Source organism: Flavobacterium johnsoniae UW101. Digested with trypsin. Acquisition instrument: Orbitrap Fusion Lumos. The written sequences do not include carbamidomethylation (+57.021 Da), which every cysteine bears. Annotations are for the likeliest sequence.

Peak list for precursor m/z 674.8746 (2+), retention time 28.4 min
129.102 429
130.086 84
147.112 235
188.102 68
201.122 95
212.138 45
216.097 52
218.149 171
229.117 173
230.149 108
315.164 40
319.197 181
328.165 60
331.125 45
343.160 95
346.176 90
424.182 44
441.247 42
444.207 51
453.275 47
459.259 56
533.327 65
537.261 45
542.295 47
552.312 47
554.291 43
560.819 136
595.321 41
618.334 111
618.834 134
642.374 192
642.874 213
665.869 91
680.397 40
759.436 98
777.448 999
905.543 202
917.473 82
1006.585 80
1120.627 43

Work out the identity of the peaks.
147.112 -> y(1) +K; 218.149 -> y(2) +A; 319.197 -> y(3) +T; 533.327 -> y(5) +TI; 680.397 -> y(6) +F; 777.448 -> y(7) +P; 905.543 -> y(8) +K; 453.275 -> y(8) 2+; 1006.585 -> y(9) +T; 1120.627 -> y(10) +N; 560.819 -> y(10) 2+; 618.334 -> y(11) 2+ +D; 229.117 -> b(2) +ID; 343.160 -> b(3) +N; 444.207 -> b(4) +T; 917.473 -> b(8); 129.102 -> y(1)-H2O; 130.086 -> y(1)-NH3; 759.436 -> y(7)-H2O; 552.312 -> y(10)-NH3 2+; 554.291 -> b(5)-H2O; 201.122 -> a(2); 315.164 -> a(3); 665.869 -> p-H2O 2+; 188.102 -> NT-CO internal; 212.138 -> TK-H2O internal; 216.097 -> NT internal; 230.149 -> TK internal; 328.165 -> PFT-H2O internal; 331.125 -> DNT internal; 346.176 -> PFT internal; 441.247 -> NTKP internal; 459.259 -> PFTI internal; 618.834 -> y(11) 2+ iso1

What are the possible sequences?
IDNTKPFTITAK
Est. probability: 99%

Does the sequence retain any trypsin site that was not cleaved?
None present.

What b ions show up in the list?
b2, b3, b4 and b8.

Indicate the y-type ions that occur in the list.
y1, y2, y3, y5, y6, y7, y8, y9, y10 and y11.

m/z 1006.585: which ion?
It is y(9) at m/z 1006.585: the last 9 residues (TKPFTITAK), charge 1+.